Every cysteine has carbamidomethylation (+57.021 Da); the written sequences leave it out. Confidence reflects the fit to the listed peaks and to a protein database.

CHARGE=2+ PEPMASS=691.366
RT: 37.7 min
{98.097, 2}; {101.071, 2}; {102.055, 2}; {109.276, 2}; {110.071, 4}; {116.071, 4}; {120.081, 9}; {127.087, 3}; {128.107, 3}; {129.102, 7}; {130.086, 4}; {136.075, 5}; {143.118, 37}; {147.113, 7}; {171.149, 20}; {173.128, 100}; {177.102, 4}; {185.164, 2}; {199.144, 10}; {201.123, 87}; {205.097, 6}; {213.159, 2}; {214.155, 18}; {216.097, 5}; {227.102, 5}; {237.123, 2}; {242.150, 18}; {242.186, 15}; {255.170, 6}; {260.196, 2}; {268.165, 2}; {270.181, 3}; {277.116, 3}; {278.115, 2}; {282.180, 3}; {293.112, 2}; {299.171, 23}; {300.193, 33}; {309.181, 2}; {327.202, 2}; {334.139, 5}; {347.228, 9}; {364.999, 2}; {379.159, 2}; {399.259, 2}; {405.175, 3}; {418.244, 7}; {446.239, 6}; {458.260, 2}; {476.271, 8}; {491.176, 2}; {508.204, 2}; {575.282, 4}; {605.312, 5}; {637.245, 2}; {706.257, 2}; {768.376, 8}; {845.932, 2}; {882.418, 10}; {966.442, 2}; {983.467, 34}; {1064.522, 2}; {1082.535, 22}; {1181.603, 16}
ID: SIVVTNYEESIK
Conf.: firm, 99%
Elemental formula: C61H100N14O22
Monoisotopic mass: 1380.7137 Da
Intensity explained: 69%
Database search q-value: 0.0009
Measured neutral mass: 1380.717 Da
Identified fragments:
y1 +K	147.113
y2 +I	260.196
y3 +S	347.228
y4 +E	476.271
y5 +E	605.312
y6 +Y	768.376
y7 +N	882.418
y8 +T	983.467
y9 +V	1082.535
y10 +V	1181.603
b2 +SI	201.123
b3 +V	300.193
b4 +V	399.259
y1-H2O	129.102
y1-NH3	130.086
y2-H2O	242.186
y4-H2O	458.260
y8-NH3	966.442
y9-H2O	1064.522
b3-H2O	282.180
a2	173.128
internal-VV-CO	171.149
internal-IV-CO	185.164
internal-VV	199.144
internal-IV	213.159
internal-TN	216.097
internal-NY	278.115
internal-YE	293.112
internal-TNY	379.159
internal-TNYE	508.204
E immonium	102.055
Y immonium	136.075

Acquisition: Sample conditions: material: liver. Cleavage enzyme: trypsin. The spectra were recorded with HCD fragmentation.